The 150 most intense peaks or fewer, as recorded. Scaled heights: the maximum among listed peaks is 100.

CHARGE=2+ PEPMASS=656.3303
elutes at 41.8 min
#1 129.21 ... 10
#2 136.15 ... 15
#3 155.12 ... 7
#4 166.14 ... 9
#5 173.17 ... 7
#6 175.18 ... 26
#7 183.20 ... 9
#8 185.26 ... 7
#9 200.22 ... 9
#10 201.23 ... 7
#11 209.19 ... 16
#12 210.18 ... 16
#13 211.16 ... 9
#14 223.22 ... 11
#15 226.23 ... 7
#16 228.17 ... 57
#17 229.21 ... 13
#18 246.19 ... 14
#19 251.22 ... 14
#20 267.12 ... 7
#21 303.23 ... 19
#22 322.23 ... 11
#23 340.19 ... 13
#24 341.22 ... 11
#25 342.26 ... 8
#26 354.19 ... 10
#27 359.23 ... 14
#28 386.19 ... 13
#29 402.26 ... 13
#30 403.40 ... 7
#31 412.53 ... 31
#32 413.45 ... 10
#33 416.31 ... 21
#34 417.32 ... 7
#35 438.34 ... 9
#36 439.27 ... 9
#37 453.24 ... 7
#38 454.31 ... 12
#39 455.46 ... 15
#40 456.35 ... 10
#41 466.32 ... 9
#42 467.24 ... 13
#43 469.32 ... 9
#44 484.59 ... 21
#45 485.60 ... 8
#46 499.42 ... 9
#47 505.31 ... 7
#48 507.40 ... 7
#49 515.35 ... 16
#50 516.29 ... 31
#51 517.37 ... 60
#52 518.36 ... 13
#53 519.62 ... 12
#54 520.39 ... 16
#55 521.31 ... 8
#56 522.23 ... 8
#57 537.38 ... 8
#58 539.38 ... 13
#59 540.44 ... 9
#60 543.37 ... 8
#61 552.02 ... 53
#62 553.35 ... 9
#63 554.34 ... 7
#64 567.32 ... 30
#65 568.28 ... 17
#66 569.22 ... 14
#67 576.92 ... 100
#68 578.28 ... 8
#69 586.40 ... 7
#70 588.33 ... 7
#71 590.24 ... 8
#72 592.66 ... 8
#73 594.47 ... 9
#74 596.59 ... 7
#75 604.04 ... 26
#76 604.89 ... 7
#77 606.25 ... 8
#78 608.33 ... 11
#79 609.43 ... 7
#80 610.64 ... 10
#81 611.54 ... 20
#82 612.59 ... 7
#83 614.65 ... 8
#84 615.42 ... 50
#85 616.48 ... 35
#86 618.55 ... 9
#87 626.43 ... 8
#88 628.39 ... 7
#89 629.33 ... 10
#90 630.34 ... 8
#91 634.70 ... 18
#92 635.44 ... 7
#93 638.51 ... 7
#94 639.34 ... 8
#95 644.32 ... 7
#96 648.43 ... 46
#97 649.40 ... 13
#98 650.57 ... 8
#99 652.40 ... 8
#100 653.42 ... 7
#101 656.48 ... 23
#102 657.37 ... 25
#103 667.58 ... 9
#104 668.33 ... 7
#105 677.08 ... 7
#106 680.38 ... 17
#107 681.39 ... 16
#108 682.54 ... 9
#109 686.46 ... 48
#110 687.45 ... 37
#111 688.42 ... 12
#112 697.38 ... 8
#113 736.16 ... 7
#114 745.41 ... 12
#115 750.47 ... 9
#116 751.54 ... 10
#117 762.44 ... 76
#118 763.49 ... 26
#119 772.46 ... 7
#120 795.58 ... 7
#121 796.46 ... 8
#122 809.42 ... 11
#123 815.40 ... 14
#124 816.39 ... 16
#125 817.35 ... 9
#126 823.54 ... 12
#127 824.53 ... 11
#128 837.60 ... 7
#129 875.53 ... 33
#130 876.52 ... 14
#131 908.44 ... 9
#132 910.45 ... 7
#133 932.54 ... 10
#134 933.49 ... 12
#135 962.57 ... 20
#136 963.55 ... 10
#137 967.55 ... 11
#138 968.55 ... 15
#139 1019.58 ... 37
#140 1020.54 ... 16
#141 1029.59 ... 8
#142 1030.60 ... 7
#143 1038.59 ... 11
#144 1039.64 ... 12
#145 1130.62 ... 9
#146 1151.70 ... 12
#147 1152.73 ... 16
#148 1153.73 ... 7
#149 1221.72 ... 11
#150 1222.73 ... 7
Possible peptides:
* C(cam)IAGSHAVNGVAR - 99%
Molecular formula: C53H90N20O17S | Monoisotopic mass: 1310.6514 Da | Bonds covered: 7 of 12 | Peptide ends: one end was not made by the enzyme | Residues the ladder does not order: A3-S5, N9-A12
Annotation: 175.18 -> y1, 516.29 -> y5, 615.42 -> y6, 686.46 -> y7, 823.54 -> y8, 412.53 -> y8^2+, 1038.59 -> y11, 1151.70 -> y12, 626.43 -> b6, 697.38 -> b7, 796.46 -> b8, 228.17 -> y2-18, 608.33 -> b6-18, 246.19 -> y2 or a2, 402.26 -> b4 or y4, 967.55 -> y10 or b10

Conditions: Biological source: Homo sapiens. Sample details: material: skeletal muscle biopsy; clinical group: healthy (no neuromuscular disorder); extract: whole tissue protein lysate, tryptic digest. The enzyme used for digestion was trypsin. The measurements used Orbitrap Fusion Lumos as the mass spectrometer and HCD for fragmentation. Fragments were measured at unit resolution, so match them within 0.5 m/z.